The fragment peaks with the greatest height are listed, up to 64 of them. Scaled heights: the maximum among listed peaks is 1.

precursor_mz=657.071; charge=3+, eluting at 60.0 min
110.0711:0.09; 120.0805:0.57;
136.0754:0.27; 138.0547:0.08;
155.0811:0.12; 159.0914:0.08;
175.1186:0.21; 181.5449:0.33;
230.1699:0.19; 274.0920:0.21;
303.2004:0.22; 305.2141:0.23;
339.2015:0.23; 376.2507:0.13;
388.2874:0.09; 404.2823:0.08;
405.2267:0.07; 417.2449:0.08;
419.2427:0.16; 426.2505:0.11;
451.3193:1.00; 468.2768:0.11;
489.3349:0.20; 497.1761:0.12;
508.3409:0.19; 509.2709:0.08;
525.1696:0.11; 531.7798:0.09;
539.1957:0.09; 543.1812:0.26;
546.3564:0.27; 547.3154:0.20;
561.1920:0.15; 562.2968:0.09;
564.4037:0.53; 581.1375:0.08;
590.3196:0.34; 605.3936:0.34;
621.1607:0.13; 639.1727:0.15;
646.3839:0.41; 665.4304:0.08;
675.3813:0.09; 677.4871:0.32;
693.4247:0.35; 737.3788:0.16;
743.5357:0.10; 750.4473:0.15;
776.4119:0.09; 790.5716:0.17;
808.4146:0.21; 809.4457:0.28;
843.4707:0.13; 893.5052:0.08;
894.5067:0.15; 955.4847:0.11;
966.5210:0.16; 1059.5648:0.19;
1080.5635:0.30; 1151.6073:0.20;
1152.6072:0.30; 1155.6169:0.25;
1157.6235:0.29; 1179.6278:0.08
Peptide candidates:
1) (tmtpro)-ALGFGTDNVILIK(tmtpro) - 99%
Modified residues: a TMTpro tag on the N-terminus and a TMTpro tag on K13; Cleavages seen: 11 of 12; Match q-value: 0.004; Protein's organism: Mus musculus; Neutral mass: 1968.191 Da; Cleavage: one end was not made by the enzyme; Order not shown by the fragments: T6-D7
Annotated peaks:
110.0711:0.09 = unknown; 120.0805:0.57 = F immonium;
136.0754:0.27 = unknown; 138.0547:0.08 = unknown;
155.0811:0.12 = unknown; 159.0914:0.08 = unknown;
175.1186:0.21 = unknown; 181.5449:0.33 = unknown;
230.1699:0.19 = unknown; 274.0920:0.21 = unknown;
303.2004:0.22 = unknown; 305.2141:0.23 = whole tag;
339.2015:0.23 = unknown; 376.2507:0.13 = b_1;
388.2874:0.09 = unknown; 404.2823:0.08 = unknown;
405.2267:0.07 = unknown; 417.2449:0.08 = unknown;
419.2427:0.16 = unknown; 426.2505:0.11 = unknown;
451.3193:1.00 = y_1; 468.2768:0.11 = unknown;
489.3349:0.20 = b_2; 497.1761:0.12 = unknown;
508.3409:0.19 = unknown; 509.2709:0.08 = unknown;
525.1696:0.11 = unknown; 531.7798:0.09 = unknown;
539.1957:0.09 = unknown; 543.1812:0.26 = unknown;
546.3564:0.27 = b_3; 547.3154:0.20 = unknown;
561.1920:0.15 = unknown; 562.2968:0.09 = unknown;
564.4037:0.53 = y_2; 581.1375:0.08 = unknown;
590.3196:0.34 = unknown; 605.3936:0.34 = unknown;
621.1607:0.13 = unknown; 639.1727:0.15 = unknown;
646.3839:0.41 = unknown; 665.4304:0.08 = a_4;
675.3813:0.09 = unknown; 677.4871:0.32 = y_3;
693.4247:0.35 = b_4; 737.3788:0.16 = unknown;
743.5357:0.10 = unknown; 750.4473:0.15 = b_5;
776.4119:0.09 = unknown; 790.5716:0.17 = y_4;
808.4146:0.21 = unknown; 809.4457:0.28 = unknown;
843.4707:0.13 = unknown; 893.5052:0.08 = unknown;
894.5067:0.15 = unknown; 955.4847:0.11 = unknown;
966.5210:0.16 = b_7; 1059.5648:0.19 = unknown;
1080.5635:0.30 = b_8; 1151.6073:0.20 = unknown;
1152.6072:0.30 = unknown; 1155.6169:0.25 = unknown;
1157.6235:0.29 = unknown; 1179.6278:0.08 = b_9

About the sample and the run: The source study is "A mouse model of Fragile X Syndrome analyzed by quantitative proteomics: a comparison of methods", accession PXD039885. The sample under study is from Mus musculus. The sample: material: cerebellum; tmt mix: wild type and Fmr1 knockout. Proteolysis was carried out with trypsin. Data were collected with HCD fragmentation on Orbitrap Eclipse.